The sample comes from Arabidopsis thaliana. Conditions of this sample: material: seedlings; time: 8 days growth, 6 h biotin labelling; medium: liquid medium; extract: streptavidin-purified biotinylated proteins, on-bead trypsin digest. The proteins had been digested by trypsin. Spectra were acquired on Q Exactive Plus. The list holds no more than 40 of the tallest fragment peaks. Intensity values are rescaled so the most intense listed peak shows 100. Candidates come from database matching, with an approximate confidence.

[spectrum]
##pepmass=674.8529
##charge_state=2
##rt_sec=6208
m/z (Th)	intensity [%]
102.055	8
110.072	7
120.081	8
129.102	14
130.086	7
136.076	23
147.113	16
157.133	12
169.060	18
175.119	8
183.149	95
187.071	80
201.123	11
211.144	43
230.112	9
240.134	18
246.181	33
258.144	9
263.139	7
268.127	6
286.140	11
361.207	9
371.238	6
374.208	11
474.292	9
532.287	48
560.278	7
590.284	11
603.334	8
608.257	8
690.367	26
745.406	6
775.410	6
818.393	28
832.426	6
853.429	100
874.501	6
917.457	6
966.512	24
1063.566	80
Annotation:
  853.43 y7
  183.15 int. PI-CO
  187.07 b2
  1063.57 y9
  532.29 y9++
  211.14 int. PI
  246.18 y2
  690.37 y6
  966.51 y8
  136.08 imm(Y)
  169.06 b2-H2O
  147.11 y1
  129.10 y1-H2O
  286.14 b3
  590.28 int. PIYSE
  374.21 int. PIY
  474.29 y4
  258.14 a3
  361.21 y3
  603.33 y5
  102.06 a1
  130.09 y1-NH3
  268.13 b3-H2O
Putative IDs: {"EGVPIYSELDVK": "99%"}
Modified residues: none; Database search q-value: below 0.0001; Neutral mass: 1347.691 Da; Order not fixed by the main ion series: E1-G2